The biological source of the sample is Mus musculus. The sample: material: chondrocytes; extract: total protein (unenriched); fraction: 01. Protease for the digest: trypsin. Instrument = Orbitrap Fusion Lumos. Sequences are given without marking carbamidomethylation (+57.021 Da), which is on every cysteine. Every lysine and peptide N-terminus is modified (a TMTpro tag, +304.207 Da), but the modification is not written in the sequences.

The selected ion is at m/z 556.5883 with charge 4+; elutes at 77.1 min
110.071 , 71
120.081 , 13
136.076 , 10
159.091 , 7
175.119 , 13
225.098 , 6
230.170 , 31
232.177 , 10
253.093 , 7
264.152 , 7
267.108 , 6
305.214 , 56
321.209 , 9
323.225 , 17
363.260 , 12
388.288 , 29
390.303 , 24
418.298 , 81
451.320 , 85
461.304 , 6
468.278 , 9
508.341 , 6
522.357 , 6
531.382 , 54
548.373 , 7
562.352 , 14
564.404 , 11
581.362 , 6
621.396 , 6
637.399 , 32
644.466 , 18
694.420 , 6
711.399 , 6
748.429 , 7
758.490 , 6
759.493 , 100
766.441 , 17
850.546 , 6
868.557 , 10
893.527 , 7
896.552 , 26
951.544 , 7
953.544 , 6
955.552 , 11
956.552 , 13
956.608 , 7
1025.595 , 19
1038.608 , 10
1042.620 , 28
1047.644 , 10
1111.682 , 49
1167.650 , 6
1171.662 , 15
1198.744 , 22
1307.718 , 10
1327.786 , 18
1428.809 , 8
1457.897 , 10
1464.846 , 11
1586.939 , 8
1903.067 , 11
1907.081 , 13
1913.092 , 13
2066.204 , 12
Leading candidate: IILDHEKEWK 99%
PTMs: only the fixed ones; Molecular formula: C85[13C]21H170N18[15N]6O26; Share of listed intensity explained: 60%; Bond coverage: 9 of 9; Organism: Mus musculus; Measured neutral mass: 2222.324 Da; Order taken from the database: none
Ions assigned:
mz,ion
110.07,immonium H
159.09,immonium W
225.10,int. DH-CO
253.09,int. DH
267.11,int. HE
305.21,intact tag
390.30,a1
418.30,b1
451.32,y1
531.38,b2
562.35,int. EK
637.40,y2
644.47,b3
748.43,y3-H2O
759.49,b4
766.44,y3
868.56,a5
896.55,b5
1025.60,b6
1198.74,y4
1327.79,y5
1457.90,b7
1464.85,y6
1586.94,b8